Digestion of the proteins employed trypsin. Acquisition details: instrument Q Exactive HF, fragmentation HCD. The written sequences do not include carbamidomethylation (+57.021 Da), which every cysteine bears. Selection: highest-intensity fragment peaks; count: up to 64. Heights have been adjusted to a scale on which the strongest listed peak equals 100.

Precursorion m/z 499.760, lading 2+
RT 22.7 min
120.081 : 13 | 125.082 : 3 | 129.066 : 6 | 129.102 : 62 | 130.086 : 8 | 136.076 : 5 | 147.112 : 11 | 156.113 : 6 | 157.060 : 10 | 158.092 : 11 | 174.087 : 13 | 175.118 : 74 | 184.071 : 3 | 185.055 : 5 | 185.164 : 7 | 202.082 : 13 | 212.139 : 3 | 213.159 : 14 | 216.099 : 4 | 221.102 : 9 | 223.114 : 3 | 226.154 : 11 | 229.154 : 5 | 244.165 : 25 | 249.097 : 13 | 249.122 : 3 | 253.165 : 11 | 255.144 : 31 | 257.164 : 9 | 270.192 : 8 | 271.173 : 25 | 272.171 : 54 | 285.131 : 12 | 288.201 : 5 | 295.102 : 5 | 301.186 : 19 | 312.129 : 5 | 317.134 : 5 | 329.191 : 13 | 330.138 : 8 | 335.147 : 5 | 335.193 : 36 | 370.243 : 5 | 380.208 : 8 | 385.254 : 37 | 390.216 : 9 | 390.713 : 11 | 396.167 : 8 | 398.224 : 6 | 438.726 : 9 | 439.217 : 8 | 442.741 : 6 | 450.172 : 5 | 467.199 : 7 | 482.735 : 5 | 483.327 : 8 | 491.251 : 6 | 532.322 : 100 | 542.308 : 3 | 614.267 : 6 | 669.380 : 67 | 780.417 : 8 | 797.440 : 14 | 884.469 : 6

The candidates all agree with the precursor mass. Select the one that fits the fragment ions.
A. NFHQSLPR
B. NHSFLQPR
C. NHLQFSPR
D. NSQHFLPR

Chosen: D (NSQHFLPR). For the b and y ions, the match counts are 6 for A, 5 for B, 4 for C and 13 for D.

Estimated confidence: confident, 99%
Assigned peaks:
- 120.081: Imm-F
- 158.092: y(1)-NH3
- 174.087: a(2)
- 175.118: y(1)
- 184.071: b(2)-H2O
- 185.055: b(2)-NH3
- 202.082: b(2)
- 216.099: internal SQ
- 255.144: y(2)-NH3
- 272.171: y(2)
- 312.129: b(3)-H2O
- 330.138: b(3)
- 335.193: y(5)++
- 385.254: y(3)
- 390.713: y(6)-NH3++
- 442.741: y(7)++
- 450.172: b(4)-NH3
- 467.199: b(4)
- 491.251: p-NH3++
- 532.322: y(4)
- 614.267: b(5)
- 669.380: y(5)
- 780.417: y(6)-NH3
- 797.440: y(6)
- 884.469: y(7)